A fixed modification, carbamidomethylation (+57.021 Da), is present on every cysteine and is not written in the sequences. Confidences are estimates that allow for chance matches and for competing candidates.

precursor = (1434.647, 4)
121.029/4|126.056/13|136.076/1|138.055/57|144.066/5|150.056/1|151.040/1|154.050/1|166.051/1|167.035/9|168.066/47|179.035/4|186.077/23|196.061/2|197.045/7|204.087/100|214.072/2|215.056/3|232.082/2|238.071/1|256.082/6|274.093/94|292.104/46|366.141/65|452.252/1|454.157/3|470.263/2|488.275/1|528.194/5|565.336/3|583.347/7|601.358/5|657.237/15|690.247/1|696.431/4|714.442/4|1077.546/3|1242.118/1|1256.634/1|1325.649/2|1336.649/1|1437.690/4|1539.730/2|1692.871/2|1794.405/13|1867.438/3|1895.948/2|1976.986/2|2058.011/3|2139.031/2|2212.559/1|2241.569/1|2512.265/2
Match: unknown
Precursor neutral mass: 5734.559 Da

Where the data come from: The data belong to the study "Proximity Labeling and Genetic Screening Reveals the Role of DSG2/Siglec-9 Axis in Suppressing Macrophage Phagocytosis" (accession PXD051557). Sample source (organism): Homo sapiens. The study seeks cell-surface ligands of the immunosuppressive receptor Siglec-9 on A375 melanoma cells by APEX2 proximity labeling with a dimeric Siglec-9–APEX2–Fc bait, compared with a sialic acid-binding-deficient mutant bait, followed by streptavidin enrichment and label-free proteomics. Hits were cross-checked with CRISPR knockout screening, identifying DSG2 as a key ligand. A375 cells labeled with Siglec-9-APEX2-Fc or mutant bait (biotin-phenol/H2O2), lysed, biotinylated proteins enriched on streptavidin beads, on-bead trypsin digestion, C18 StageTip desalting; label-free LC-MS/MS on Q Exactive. The sample: strain: A375 melanoma cell line; material: cells; extract: streptavidin enrichment of biotinylated proteins. Peptides were generated by digestion with trypsin. The fragmentation method was HCD, and the measurements were made on Q Exactive.